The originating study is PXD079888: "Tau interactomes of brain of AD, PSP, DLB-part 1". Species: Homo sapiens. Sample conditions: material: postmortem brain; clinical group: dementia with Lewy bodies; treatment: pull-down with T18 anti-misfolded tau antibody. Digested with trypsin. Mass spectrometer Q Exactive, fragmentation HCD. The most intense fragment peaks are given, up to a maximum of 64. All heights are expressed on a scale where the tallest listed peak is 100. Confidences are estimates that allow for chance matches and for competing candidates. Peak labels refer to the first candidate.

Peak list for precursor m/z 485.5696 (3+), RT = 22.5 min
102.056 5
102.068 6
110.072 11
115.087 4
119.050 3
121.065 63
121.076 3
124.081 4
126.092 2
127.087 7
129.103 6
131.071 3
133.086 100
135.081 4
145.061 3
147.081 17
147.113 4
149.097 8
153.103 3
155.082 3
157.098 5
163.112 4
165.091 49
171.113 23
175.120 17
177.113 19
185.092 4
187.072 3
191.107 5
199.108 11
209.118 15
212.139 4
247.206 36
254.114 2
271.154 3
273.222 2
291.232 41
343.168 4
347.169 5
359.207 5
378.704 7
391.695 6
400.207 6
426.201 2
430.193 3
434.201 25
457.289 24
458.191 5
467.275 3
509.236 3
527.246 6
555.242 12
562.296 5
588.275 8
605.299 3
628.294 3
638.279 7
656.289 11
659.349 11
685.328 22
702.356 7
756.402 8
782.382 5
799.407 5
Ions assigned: 175.12 (y1 +R); 347.17 (y3 +GD); 434.20 (y4 +S); 605.30 (y5 +K[Carbamyl]); 702.36 (y6 +P); 799.41 (y7 +P); 400.21 (y7^2+); 199.11 (b2 +TP); 527.25 (b6); 656.29 (b7 +E); 588.28 (y5-NH3); 685.33 (y6-NH3); 343.17 (y6-NH3^2+); 782.38 (y7-NH3); 391.70 (y7-NH3^2+); 509.24 (b6-H2O); 638.28 (b7-H2O); 171.11 (a2); 628.29 (a7); 426.20 (int PPSSG); 458.19 (int PSSGE); 555.24 (int PPSSGE); 102.06 (immonium E)
Matches:
1. TPPSSGEPPK[Carbamyl]SGDR | strong
PTMs: carbamylation on K10
Monoisotopic mass: 1453.6797 Da
Precursor error: +5.0 ppm
Share of listed intensity explained: 28%
Species: Homo sapiens
Measured neutral mass: 1453.687 Da